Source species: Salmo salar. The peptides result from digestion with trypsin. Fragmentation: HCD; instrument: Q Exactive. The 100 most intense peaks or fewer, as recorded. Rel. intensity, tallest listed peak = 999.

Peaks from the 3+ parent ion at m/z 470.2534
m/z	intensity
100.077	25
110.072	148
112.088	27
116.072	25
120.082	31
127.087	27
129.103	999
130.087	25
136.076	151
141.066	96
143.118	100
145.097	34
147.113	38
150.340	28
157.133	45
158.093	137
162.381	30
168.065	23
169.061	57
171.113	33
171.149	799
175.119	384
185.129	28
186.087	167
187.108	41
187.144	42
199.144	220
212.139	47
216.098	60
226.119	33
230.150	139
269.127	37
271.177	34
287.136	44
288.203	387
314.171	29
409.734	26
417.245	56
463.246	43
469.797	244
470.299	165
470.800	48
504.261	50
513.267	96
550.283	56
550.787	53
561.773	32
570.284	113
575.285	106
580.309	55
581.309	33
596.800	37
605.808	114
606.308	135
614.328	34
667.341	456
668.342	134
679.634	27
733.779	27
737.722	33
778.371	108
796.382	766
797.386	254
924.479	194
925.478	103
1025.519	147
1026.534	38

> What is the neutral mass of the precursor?
Using (m/z − 1.00728) × 3, the mass is 1407.738 Da.

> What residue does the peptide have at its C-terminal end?
Arginine [R].

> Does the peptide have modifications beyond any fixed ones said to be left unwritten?
Nope.

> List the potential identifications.
VVANTKESYELR
Assignment confidence: 0.99

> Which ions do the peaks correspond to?
112.088 Imm-R-NH3, 136.076 Imm-Y, 143.118 int(VA-CO), 158.093 y1-NH3, 171.113 int(VA), 171.149 a2, 175.119 y1, 186.087 int(AN), 199.144 b2, 212.139 int(TK-H2O), 216.098 int(NT), 230.150 int(TK), 269.127 int(ANT-H2O), 271.177 y2-NH3, 287.136 int(ANT), 288.203 y2, 417.245 y3, 504.261 y8-H2O²⁺, 513.267 y8²⁺, 561.773 y9-NH3²⁺, 570.284 y9²⁺, 580.309 y4, 581.309 y4 M+1, 596.800 y10-H2O²⁺, 605.808 y10²⁺, 606.308 y10²⁺ M+1, 667.341 y5, 668.342 y5 M+1, 778.371 y6-H2O, 796.382 y6, 797.386 y6 M+1, 924.479 y7, 925.478 y7 M+1, 1025.519 y8